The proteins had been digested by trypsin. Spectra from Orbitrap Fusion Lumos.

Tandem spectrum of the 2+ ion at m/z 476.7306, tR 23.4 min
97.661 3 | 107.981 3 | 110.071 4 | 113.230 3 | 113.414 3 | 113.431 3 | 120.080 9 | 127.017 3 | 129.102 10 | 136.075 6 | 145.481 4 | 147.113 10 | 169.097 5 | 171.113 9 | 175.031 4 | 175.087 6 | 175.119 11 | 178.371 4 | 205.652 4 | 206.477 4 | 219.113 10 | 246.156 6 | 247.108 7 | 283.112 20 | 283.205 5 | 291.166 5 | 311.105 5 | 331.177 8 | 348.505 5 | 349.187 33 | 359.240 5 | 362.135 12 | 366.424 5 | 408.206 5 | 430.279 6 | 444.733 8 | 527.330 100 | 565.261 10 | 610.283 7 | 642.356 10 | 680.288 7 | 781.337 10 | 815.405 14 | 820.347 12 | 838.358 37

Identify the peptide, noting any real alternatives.
M(+15.99)YDPAIAR, almost certain

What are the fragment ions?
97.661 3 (n/a) | 107.981 3 (n/a) | 110.071 4 (n/a) | 113.230 3 (n/a) | 113.414 3 (n/a) | 113.431 3 (n/a) | 120.080 9 (n/a) | 127.017 3 (n/a) | 129.102 10 (n/a) | 136.075 6 (imm. Y) | 145.481 4 (n/a) | 147.113 10 (n/a) | 169.097 5 (n/a) | 171.113 9 (n/a) | 175.031 4 (n/a) | 175.087 6 (n/a) | 175.119 11 (y1) | 178.371 4 (n/a) | 205.652 4 (n/a) | 206.477 4 (n/a) | 219.113 10 (n/a) | 246.156 6 (y2) | 247.108 7 (b2-CH4SO) | 283.112 20 (a2) | 283.205 5 (n/a) | 291.166 5 (n/a) | 311.105 5 (b2) | 331.177 8 (n/a) | 348.505 5 (n/a) | 349.187 33 (n/a) | 359.240 5 (y3) | 362.135 12 (b3-CH4SO) | 366.424 5 (n/a) | 408.206 5 (n/a) | 430.279 6 (y4) | 444.733 8 (p-CH4SO++) | 527.330 100 (y5) | 565.261 10 (n/a) | 610.283 7 (n/a) | 642.356 10 (y6) | 680.288 7 (n/a) | 781.337 10 (n/a) | 815.405 14 (n/a) | 820.347 12 (n/a) | 838.358 37 (n/a)

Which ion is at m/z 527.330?
The ion observed at m/z 527.330 is y5. It represents the last 5 residues (PAIAR), charge 1+.

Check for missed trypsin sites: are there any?
None present.